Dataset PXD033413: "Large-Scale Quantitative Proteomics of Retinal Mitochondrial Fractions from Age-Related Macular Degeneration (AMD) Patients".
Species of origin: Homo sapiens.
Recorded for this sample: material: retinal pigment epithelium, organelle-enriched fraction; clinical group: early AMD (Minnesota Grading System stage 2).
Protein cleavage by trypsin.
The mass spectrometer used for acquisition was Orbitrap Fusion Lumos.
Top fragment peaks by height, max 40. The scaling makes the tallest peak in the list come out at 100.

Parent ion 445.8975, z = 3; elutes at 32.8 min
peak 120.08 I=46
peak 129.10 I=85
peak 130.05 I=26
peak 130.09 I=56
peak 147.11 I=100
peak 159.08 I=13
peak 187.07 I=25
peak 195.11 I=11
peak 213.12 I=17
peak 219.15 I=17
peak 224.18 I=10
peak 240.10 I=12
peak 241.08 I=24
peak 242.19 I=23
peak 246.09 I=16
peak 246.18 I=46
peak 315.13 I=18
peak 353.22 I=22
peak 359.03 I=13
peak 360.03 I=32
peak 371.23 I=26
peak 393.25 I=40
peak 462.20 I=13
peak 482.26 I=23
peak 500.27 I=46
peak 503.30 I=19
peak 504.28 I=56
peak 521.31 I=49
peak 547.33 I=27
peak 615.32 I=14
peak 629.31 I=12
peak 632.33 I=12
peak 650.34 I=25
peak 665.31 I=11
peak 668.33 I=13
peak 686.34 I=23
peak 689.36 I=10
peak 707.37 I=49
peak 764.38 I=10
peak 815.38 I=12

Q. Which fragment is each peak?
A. {"y1": 147.11, "y2": 246.18, "y3": 393.25, "y4": 521.31, "y6": 707.37, "b2": 242.19, "b3": 371.23, "b4": 500.27, "b5": 629.31, "b6": 686.34, "b7": 815.38, "y1-H2O": 129.10, "y1-NH3": 130.09, "y4-H2O": 503.30, "y4-NH3": 504.28, "y6-H2O": 689.36, "b2-H2O": 224.18, "b3-H2O": 353.22, "b4-H2O": 482.26, "b6-H2O": 668.33, "EG-CO internal": 159.08, "EG internal": 187.07, "GEQ internal": 315.13, "GEQF internal": 462.20, "F immonium": 120.08}

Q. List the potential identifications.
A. KLEEEGEQFVK
Chance of being right: 0.99

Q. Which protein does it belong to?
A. Sterol carrier protein 2 (SCP2, P22307), residues 443 to 453.

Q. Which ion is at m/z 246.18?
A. You are looking at y2 at m/z 246.18, which corresponds to the last 2 residues (VK), charge 1+.

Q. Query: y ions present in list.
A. y1, y2, y3, y4 and y6.